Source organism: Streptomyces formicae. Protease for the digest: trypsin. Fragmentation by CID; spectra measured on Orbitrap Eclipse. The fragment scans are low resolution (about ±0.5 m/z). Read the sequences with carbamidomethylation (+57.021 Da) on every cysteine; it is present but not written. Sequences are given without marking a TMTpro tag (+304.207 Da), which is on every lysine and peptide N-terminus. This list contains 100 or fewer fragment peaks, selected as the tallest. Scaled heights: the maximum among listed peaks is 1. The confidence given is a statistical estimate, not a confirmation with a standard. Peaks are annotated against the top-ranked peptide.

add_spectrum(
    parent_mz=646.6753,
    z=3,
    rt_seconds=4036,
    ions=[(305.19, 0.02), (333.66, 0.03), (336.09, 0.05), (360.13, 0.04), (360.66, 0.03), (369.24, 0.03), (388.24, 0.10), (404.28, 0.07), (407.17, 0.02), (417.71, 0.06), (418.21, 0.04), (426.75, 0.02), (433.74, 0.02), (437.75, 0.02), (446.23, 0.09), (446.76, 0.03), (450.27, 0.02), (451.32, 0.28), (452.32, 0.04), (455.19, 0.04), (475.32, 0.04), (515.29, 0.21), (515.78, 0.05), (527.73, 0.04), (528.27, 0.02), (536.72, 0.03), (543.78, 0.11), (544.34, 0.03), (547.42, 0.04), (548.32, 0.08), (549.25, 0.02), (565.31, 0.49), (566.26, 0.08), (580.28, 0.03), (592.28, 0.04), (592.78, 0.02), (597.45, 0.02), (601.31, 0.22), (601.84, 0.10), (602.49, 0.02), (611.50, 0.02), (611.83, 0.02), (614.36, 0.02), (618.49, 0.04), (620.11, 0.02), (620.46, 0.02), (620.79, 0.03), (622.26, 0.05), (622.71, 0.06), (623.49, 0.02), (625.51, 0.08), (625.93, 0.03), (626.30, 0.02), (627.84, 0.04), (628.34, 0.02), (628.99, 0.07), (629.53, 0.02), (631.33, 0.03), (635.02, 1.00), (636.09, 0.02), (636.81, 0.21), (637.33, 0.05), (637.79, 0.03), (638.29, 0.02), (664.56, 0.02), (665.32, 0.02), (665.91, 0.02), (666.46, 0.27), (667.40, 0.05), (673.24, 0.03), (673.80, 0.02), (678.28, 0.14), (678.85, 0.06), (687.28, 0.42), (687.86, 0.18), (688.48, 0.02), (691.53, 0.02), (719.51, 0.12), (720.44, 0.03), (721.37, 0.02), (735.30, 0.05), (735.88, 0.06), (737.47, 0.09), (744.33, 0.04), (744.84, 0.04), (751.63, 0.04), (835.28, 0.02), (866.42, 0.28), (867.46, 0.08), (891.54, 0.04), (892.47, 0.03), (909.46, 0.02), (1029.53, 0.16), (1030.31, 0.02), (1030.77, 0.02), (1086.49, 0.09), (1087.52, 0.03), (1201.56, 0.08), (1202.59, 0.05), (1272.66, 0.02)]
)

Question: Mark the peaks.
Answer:
y1 +K 451.32
y2 +N 565.31
y3 +T 666.46
y4 +A 737.47
y6 +GD 909.46
b1 +V 404.28
b2 +A 475.32
b5 +FDE 866.42
b6 +Y 1029.53
b6++ 515.29
b7 +G 1086.49
b7++ 543.78
b9 +DA 1272.66
b9++ 636.81
b10++ +T 687.28
b11++ +N 744.33
y2-NH3 548.32
y6-H2O++ 446.23
b10-H2O++ 678.28
y8++ or b8++ 601.31
y4-H2O or b4-H2O 719.51
y8 or b8 1201.56
y1 13C 452.32
y2-NH3 13C 549.25
y2 13C 566.26
y3 13C 667.40
b5 13C 867.46
b7 13C 1087.52

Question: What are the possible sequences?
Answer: VAFDEYGDATNK
Confidence: 0.99

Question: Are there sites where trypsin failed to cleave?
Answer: No missed cleavages.

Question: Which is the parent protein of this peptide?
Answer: Branched-chain amino acid ABC transporter, amino acid-binding protein (KY5_1964, A0A291Q5U5), residues 379 to 390.

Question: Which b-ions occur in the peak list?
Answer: b1, b2, b5, b6, b7, b9, b10 and b11.

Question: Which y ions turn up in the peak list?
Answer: y1, y2, y3, y4 and y6.